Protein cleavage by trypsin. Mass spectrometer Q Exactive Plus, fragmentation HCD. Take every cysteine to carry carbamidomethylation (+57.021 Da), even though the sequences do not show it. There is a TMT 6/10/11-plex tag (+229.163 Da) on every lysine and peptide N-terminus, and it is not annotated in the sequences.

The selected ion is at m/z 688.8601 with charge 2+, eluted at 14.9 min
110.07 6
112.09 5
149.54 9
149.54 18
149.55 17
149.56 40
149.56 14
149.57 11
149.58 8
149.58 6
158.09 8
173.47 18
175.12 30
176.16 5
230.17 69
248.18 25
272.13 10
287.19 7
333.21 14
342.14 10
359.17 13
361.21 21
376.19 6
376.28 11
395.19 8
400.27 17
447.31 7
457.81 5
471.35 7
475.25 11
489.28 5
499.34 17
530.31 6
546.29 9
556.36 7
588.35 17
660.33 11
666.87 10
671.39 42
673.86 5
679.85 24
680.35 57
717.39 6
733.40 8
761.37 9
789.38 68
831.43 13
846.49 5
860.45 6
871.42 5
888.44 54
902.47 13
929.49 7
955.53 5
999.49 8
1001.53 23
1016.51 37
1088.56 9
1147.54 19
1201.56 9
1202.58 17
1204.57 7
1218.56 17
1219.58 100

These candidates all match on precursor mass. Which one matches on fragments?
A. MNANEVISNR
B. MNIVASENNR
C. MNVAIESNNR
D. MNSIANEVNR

A fits best.

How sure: firm
Fragment assignments: 175.12 y1, 376.19 y3, 489.28 y4, 588.35 y5, 717.39 y6, 831.43 y7, 902.47 y8, 1016.51 y9, 361.21 b1, 475.25 b2, 546.29 b3, 660.33 b4, 789.38 b5, 888.44 b6, 1001.53 b7, 1088.56 b8, 158.09 y1-NH3, 272.13 y2-NH3, 359.17 y3-NH3, 999.49 y9-NH3, 871.42 b6-NH3, 333.21 a1, 860.45 a6, 679.85 prec-H2O^2+, 680.35 prec-NH3^2+, 112.09 immonium R-NH3, 230.17 tag ion